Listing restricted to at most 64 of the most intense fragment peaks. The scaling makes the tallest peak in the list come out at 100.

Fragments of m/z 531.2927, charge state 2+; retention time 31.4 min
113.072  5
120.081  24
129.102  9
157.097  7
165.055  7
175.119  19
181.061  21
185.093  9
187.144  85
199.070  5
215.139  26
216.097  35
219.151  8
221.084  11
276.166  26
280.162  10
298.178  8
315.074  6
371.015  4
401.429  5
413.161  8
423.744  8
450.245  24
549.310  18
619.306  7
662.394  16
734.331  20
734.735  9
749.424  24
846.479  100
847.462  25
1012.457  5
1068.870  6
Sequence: SQPSLVGFAR (0.99)
Formula: C47H76N14O14 | Precursor error: +4.1 ppm | Intensity explained: 50% | Cleavages seen: 6 of 9 | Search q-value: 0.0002 | Source protein: Phosphoglycerate kinase (pgk, P61883) | Protein positions: 155-164 | Taxon: Pyrococcus furiosus | Neutral mass: 1060.571 Da
Fragment annotation: F immonium at 120.081 | int. VG-CO at 129.102 | int. VG at 157.097 | y(1) at 175.119 | int. PS at 185.093 | b(2)-NH3 at 199.070 | b(2) at 216.097 | y(8)^2 at 423.744 | y(4) at 450.245 | y(5) at 549.310 | y(6) at 662.394 | y(7) at 749.424 | y(8) at 846.479

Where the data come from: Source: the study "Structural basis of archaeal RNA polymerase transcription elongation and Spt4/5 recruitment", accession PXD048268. Sample species: Pyrococcus furiosus. Sample details: strain: HisOnly; material: His-tag affinity eluate from cell lysate; genotype: plasmid expressing 6xHis-tag only; treatment: pulldown bait: His-tag only (control); time: 12 hours growth; medium: half-strength SME with yeast extract, peptone, pyruvate; setting: 95 °C, anaerobic. Proteolytic enzyme: trypsin. Instrument used: Q Exactive HF.